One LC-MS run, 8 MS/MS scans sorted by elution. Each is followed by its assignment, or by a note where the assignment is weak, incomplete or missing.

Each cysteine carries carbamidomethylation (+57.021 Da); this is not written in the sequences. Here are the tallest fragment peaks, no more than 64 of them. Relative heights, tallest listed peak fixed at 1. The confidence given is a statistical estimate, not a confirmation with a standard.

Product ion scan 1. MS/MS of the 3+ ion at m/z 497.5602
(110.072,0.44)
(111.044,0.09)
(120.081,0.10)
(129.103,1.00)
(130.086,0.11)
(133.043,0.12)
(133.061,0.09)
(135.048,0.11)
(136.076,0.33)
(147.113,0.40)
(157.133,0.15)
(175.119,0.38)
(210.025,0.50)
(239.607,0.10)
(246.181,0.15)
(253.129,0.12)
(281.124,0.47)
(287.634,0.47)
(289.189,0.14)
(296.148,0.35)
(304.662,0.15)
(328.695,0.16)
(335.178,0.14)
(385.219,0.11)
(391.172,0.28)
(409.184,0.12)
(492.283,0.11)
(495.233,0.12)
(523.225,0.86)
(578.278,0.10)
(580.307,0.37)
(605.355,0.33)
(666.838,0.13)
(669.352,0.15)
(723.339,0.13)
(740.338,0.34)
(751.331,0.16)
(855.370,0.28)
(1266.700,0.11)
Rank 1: HE[Methyl]QNIDCGGGYVK - 0.90
Mods: methylation on E2
Calculated mass: 1489.6620 Da
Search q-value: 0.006
Ion assignments: [(110.072, "immonium H"), (129.103, "y1-H2O"), (130.086, "y1-NH3"), (133.043, "immonium C(cam)"), (136.076, "immonium Y"), (147.113, "y1"), (246.181, "y2"), (253.129, "a2"), (281.124, "b2"), (391.172, "b3-H2O"), (409.184, "b3"), (495.233, "a4"), (523.225, "b4"), (580.307, "y6"), (723.339, "a6"), (740.338, "y7"), (751.331, "b6"), (855.370, "y8")]

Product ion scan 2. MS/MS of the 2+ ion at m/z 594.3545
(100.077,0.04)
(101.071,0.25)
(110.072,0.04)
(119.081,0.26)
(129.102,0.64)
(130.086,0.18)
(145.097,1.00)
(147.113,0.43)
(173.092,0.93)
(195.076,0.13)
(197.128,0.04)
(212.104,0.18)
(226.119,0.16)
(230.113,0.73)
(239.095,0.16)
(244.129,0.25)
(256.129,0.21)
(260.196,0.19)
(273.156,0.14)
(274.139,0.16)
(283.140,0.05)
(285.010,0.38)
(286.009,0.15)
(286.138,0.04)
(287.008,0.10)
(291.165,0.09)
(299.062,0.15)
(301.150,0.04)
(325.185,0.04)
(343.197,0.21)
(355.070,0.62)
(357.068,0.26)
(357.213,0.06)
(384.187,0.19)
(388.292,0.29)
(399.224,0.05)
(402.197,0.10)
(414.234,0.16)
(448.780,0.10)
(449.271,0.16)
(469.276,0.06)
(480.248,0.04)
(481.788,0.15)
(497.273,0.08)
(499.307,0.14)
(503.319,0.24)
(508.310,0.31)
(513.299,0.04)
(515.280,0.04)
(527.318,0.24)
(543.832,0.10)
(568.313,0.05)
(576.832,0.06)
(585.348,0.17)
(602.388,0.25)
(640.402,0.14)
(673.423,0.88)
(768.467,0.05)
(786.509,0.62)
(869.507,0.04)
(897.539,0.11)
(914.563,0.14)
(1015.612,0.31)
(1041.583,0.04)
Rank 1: TATQLAVN[Deamidated]KIK - 0.99
Mods: deamidation on N8
Calculated mass: 1186.6921 Da
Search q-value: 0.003
Ion assignments: [(101.071, "immonium Q"), (129.102, "y1-H2O"), (130.086, "y1-NH3"), (145.097, "a2"), (147.113, "y1"), (173.092, "b2"), (212.104, "internal TQ-H2O"), (230.113, "internal TQ"), (244.129, "internal N[Deamidated]K"), (256.129, "b3-H2O"), (260.196, "y2"), (274.139, "b3"), (283.140, "internal ATQ-H2O"), (286.138, "internal AVN[Deamidated]"), (301.150, "internal ATQ"), (325.185, "internal TQL-H2O"), (343.197, "internal TQL"), (357.213, "internal N[Deamidated]KI"), (384.187, "b4-H2O"), (388.292, "y3"), (399.224, "internal LAVN[Deamidated]"), (402.197, "b4"), (414.234, "internal ATQL"), (449.271, "y8-NH3++"), (497.273, "b5-H2O"), (499.307, "y9-H2O++"), (503.319, "y4"), (508.310, "y9++"), (515.280, "b5"), (543.832, "y10++"), (568.313, "b6-H2O"), (585.348, "precursor-H2O++"), (602.388, "y5"), (673.423, "y6"), (786.509, "y7"), (897.539, "y8-NH3"), (914.563, "y8"), (1015.612, "y9"), (1041.583, "b10")]

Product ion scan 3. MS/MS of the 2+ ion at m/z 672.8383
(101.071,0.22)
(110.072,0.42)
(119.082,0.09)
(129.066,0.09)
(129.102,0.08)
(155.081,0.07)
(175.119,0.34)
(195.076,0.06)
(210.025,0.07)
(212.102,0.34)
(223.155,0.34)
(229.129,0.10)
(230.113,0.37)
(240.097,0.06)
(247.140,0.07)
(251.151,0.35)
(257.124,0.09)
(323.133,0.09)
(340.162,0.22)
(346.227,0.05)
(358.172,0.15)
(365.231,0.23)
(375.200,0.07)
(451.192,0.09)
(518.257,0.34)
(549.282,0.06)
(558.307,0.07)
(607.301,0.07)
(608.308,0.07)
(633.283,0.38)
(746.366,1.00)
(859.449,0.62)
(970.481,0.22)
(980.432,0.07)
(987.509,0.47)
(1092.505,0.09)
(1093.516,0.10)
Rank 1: GATQQILDEAE[Methyl]R - 0.70; GATQQILDE[Methyl]AER - 0.20
Localization is not certain.
Ion assignments, taking the likeliest candidate: [(101.071, "a2"), (129.066, "b2"), (175.119, "y1"), (212.102, "b3-H2O"), (229.129, "internal QQ-CO"), (230.113, "b3"), (257.124, "internal QQ"), (340.162, "b4-H2O"), (358.172, "b4"), (518.257, "y4"), (549.282, "y9-H2O++"), (633.283, "y5"), (746.366, "y6"), (859.449, "y7"), (970.481, "y8-NH3"), (987.509, "y8")]

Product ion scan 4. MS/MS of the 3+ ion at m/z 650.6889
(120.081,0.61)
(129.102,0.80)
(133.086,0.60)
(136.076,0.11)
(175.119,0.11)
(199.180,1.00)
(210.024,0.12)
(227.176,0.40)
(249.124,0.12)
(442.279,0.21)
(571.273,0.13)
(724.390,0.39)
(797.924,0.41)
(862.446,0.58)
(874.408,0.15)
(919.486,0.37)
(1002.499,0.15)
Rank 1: ILEFFGLKKE[Methyl]ECPAVR - 0.20; ILEFFGLKKEE[Methyl]CPAVR - 0.20
Localization is not certain.
Ion assignments, taking the likeliest candidate: [(120.081, "immonium F"), (175.119, "y1"), (199.180, "a2"), (227.176, "b2"), (442.279, "y4"), (724.390, "y12++"), (797.924, "y13++"), (862.446, "y14++"), (874.408, "y7"), (1002.499, "y8")]

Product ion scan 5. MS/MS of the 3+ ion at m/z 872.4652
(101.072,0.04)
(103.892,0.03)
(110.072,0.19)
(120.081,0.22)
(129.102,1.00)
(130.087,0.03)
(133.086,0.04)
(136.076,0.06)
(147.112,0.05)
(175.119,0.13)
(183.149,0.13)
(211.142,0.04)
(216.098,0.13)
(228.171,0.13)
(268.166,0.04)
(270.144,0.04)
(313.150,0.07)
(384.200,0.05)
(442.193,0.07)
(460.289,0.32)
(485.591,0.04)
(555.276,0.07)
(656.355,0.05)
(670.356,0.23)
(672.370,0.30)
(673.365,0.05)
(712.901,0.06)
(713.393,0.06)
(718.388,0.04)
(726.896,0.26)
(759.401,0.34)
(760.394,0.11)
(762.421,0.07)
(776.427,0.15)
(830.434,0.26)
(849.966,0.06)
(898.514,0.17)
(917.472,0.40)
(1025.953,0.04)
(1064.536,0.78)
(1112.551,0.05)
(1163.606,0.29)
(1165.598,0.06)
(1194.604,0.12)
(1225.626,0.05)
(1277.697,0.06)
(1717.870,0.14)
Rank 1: unidentified

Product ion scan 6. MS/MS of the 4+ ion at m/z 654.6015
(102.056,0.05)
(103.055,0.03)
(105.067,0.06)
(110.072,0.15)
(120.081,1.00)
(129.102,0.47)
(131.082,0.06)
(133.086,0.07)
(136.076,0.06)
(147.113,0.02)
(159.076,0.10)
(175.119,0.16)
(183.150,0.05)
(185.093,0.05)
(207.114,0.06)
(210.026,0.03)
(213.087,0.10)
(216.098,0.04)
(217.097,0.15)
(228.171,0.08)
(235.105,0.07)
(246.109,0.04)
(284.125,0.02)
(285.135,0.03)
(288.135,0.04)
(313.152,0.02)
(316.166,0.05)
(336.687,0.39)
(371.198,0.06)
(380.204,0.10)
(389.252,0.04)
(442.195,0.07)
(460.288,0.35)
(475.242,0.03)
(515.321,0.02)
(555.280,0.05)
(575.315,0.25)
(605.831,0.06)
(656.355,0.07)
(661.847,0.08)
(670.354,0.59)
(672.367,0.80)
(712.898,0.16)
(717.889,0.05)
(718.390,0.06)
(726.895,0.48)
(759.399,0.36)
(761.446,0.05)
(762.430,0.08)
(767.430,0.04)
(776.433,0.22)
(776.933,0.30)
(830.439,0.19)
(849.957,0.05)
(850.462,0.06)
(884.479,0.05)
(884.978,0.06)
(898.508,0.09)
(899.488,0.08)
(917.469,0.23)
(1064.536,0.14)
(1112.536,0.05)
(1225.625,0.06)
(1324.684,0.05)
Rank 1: no peptide assigned

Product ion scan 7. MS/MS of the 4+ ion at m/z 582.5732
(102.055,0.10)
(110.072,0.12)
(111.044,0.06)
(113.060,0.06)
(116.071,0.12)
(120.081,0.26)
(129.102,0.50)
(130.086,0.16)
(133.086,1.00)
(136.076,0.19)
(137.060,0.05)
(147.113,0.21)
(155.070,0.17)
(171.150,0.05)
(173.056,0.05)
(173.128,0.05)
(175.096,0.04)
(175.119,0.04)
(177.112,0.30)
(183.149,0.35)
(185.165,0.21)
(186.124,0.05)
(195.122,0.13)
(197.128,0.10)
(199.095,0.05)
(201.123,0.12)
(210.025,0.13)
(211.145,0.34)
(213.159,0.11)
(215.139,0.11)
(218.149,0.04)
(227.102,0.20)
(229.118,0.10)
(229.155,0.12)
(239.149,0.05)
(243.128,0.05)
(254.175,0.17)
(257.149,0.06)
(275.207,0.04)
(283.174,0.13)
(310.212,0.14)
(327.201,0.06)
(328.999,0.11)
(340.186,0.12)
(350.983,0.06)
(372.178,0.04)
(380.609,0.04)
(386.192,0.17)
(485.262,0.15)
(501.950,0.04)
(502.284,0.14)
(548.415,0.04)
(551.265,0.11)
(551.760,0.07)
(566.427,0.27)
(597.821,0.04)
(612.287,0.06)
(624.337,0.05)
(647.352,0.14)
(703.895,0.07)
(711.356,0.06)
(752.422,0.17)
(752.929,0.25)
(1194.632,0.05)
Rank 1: IE[Methyl]EVPELPLVVEDKVEGYKK - 0.75; IEE[Methyl]VPELPLVVEDKVEGYKK - 0.15
Localization is not certain.
Ion assignments, taking the likeliest candidate: [(102.055, "immonium E"), (129.102, "y1-H2O"), (130.086, "y1-NH3"), (136.076, "immonium Y"), (147.113, "y1"), (229.155, "a2"), (257.149, "b2"), (275.207, "y2"), (386.192, "b3"), (485.262, "b4"), (501.950, "y13+++"), (597.821, "y10++"), (624.337, "y5"), (647.352, "y11++"), (703.895, "y12++"), (711.356, "b6"), (752.422, "y13++"), (752.929, "y13++ iso1"), (1194.632, "y10")]

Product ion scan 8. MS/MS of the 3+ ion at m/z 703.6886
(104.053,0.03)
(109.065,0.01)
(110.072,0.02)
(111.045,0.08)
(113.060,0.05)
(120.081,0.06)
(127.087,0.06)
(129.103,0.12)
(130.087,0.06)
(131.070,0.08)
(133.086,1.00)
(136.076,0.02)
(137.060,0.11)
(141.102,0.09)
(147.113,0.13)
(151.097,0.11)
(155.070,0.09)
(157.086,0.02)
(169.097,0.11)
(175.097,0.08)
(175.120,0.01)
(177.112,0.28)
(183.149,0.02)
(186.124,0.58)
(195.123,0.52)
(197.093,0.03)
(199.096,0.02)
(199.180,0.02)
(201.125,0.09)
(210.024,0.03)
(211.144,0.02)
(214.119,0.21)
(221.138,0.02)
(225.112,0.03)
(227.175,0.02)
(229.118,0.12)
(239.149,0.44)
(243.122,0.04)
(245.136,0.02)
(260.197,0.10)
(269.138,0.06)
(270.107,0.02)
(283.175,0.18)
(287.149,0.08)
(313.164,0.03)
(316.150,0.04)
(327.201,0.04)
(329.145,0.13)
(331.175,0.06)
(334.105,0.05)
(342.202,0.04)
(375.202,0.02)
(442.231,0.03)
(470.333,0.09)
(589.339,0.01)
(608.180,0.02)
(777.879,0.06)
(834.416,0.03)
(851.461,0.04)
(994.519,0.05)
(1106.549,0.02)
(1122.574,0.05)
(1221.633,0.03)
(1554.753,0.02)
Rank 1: NVDLLSDMVQE[Methyl]HDEPILK - 0.85
Mods: methylation on E11
Calculated mass: 2108.0460 Da
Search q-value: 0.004
Ion assignments: [(104.053, "immonium M"), (110.072, "immonium H"), (129.103, "y1-H2O"), (130.087, "y1-NH3"), (147.113, "y1"), (186.124, "a2"), (197.093, "b2-NH3"), (214.119, "b2"), (260.197, "y2"), (316.150, "internal LSD"), (329.145, "b3"), (334.105, "internal SDM"), (342.202, "internal DLL"), (442.231, "b4"), (470.333, "y4"), (777.879, "y13++"), (834.416, "y14++"), (851.461, "y7"), (994.519, "y8"), (1122.574, "y9"), (1554.753, "y13")]

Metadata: Sample organism: Homo sapiens. Sample details: strain: 5-8F nasopharyngeal carcinoma cell line; material: cell lysate; health: nasopharyngeal carcinoma; extract: anti-EphA2 co-immunoprecipitate, SDS-PAGE in-gel tryptic digest. Proteins were digested with trypsin. Data were collected with HCD fragmentation on Q Exactive.